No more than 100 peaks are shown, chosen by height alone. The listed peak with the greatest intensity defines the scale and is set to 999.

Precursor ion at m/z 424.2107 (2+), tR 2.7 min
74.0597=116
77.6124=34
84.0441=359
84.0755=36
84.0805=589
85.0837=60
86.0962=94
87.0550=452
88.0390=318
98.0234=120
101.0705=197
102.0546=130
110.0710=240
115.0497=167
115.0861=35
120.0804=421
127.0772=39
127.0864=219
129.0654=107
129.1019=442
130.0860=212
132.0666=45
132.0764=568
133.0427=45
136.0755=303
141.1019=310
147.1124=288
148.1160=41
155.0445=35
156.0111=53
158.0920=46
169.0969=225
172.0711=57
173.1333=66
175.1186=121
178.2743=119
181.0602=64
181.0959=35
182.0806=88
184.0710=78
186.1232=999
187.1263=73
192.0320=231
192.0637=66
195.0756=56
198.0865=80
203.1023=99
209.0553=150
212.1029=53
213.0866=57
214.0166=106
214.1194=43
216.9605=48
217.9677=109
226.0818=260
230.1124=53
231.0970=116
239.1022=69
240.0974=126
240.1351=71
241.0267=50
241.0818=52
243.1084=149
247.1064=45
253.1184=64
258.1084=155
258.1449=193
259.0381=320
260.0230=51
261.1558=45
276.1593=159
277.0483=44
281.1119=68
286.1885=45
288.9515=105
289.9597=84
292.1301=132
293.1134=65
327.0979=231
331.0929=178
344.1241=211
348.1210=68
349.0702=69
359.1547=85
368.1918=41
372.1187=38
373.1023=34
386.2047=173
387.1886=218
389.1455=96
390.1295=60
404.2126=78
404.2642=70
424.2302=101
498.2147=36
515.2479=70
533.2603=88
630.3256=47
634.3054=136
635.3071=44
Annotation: 74.0597 T immonium; 84.0441 E-H2O immonium; 84.0805 K-NH3 immonium; 85.0837 K-NH3 immonium 13C; 87.0550 a1; 101.0705 Q immonium; 102.0546 E immonium; 129.1019 y1-H2O; 130.0860 y1-NH3; 147.1124 y1; 148.1160 y1 13C; 186.1232 a2; 187.1263 a2 13C; 214.1194 b2; 258.1449 y2-H2O; 276.1593 y2; 359.1547 internal-TEQ; 386.2047 y3-H2O; 387.1886 y3-NH3; 404.2126 y3; 515.2479 y4-H2O; 533.2603 y4; 634.3054 y5; 635.3071 y5 13C
Peptide call: NVTEQEK, probability 98%
PTMs: none
Theoretical neutral mass: 846.4083 Da
Precursor mass error: -1.7 ppm
Bonds covered: 5 of 6
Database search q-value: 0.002
Protein's organism: Homo sapiens
Neutral mass: 846.407 Da
Termini: one end was not made by the enzyme

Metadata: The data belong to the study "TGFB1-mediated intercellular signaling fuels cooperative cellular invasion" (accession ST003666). In terms of species, the sample is from Homo sapiens. Conditions of this sample: material: conditioned medium; strain: leader subpopulation. Digestion enzyme: trypsin. Instrument: Thermo Orbitrap Fusion Lumos Tribrid; fragmentation: HCD.